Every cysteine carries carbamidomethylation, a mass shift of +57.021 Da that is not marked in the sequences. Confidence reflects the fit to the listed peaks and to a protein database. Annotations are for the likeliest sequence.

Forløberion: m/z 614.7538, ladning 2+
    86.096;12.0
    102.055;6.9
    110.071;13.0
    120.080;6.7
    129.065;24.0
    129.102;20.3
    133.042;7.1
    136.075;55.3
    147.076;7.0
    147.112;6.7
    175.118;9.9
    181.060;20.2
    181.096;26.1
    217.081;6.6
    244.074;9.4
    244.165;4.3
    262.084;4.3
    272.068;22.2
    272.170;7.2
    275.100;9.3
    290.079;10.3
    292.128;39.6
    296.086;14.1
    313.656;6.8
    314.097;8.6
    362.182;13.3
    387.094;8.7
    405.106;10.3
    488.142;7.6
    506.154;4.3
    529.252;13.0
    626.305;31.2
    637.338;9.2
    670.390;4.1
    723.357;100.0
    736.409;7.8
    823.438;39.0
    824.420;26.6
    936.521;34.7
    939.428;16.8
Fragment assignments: {"175.118": "y1", "272.170": "y2", "529.252": "y4", "626.305": "y5", "313.656": "y5++", "723.357": "y6", "362.182": "y6++", "939.428": "y8", "290.079": "b2", "405.106": "b3", "506.154": "b4", "272.068": "b2-H2O", "387.094": "b3-H2O", "488.142": "b4-H2O", "102.055": "a1", "262.084": "a2", "217.081": "DT internal", "133.042": "imm(C(cam))"}
Peptide call: [+42.0106]-SCDTPPPCPR
Estimated probability: 0.90
Alternatives: none
PTMs: acetylation on the N-terminus | Chemical formula: C49H77N15O18S2 | Calculated monoisotopic mass: 1227.5012 Da | Share of listed intensity explained: 42% | Bonds covered: 7 of 9 | Source protein: Immunoglobulin heavy constant gamma 3 (IGHG3, P01860) | Taxon: Homo sapiens | Neutral mass: 1227.493 Da

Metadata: This sample is of Homo sapiens origin. Digestion: trypsin. Measured on Q Exactive HF.